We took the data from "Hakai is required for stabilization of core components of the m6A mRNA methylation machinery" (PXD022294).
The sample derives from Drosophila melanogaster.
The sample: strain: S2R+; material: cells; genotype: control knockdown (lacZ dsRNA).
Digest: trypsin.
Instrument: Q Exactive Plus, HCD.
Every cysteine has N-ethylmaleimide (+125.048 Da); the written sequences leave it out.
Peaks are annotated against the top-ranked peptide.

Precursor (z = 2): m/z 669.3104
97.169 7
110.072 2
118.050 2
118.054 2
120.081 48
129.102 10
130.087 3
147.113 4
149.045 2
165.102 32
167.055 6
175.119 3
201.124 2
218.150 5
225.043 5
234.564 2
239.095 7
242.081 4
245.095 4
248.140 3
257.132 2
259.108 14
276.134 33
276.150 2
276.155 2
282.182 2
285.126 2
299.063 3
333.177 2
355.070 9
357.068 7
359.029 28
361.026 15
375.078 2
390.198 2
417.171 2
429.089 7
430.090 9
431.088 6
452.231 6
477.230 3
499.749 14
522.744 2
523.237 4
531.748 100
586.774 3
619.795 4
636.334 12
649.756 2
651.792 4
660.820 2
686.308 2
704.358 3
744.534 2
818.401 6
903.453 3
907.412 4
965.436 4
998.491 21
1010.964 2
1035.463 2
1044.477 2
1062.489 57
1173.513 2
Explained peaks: 147.113: y1, 276.155: y2, 333.177: y3, 390.198: y4, 477.230: y5, 704.358: y7, 818.401: y8, 965.436: y9, 1062.489: y10, 531.748: y10(2+), 276.134: b2, 129.102: y1-H2O, 130.087: y1-NH3, 998.491: y10-CH4SO, 499.749: y10-CH4SO(2+), 522.744: y10-H2O(2+), 523.237: y10-NH3(2+), 586.774: y11-H2O(2+), 259.108: b2-NH3, 248.140: a2, 201.124: int. LS, 245.095: int. PM(ox), 120.081: immonium F
Top hit: FQPM(ox)NNLSGGEK
Reliability: confident
Formula: C56H88N16O20S | Matched intensity: 61% | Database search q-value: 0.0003 | Species: Drosophila melanogaster | Measured neutral mass: 1336.606 Da